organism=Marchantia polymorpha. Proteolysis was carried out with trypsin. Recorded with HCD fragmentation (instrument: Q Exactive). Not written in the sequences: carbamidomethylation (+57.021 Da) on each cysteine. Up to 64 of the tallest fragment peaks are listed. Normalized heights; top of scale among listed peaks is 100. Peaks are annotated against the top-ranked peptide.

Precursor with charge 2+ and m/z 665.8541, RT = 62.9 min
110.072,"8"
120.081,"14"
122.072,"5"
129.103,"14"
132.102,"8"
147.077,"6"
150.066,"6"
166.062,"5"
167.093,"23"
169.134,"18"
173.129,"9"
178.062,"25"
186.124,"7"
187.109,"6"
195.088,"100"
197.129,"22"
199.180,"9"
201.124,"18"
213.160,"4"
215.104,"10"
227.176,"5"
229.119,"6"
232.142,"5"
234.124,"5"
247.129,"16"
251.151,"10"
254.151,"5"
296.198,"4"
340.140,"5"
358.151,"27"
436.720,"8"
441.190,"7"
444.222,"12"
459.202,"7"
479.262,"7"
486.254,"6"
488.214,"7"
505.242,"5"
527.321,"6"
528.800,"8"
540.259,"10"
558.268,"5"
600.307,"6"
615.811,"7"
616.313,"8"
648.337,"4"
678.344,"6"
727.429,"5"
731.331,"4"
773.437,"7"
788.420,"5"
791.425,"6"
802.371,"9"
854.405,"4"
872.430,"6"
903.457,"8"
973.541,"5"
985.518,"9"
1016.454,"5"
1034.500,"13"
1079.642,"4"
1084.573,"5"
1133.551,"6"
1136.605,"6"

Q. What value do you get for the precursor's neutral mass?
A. Mass (neutral) 1329.694 Da, computed as (m/z − 1.00728) × 2.

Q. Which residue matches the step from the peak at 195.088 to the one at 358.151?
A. The gap comes to 163.063. The residue that fits is tyrosine (Y), residue mass 163.063.

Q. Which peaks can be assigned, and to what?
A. 110.072 = Imm-H, 132.102 = y1, 167.093 = a2, 173.129 = internal-TV-28, 186.124 = internal-GK, 187.109 = internal-VD-28, 195.088 = b2, 201.124 = internal-TV, 213.160 = internal-IV, 215.104 = internal-VD, 229.119 = y2-18, 247.129 = y2, 340.140 = b3-18, 358.151 = b3, 436.720 = b8^2, 441.190 = b4-18, 459.202 = b4, 540.259 = b5-18, 558.268 = b5, 600.307 = b11^2, 773.437 = y7, 854.405 = b8-18, 872.430 = b8, 973.541 = y9, 985.518 = b9, 1084.573 = b10, 1136.605 = y10

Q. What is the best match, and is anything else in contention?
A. {"GHYTVGKEIVDL": 0.99}

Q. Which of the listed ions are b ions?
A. b2, b3, b4, b5, b8, b9, b10 and b11.

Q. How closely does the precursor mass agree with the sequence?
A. +0.6 ppm, based on a calculated m/z of 665.8537.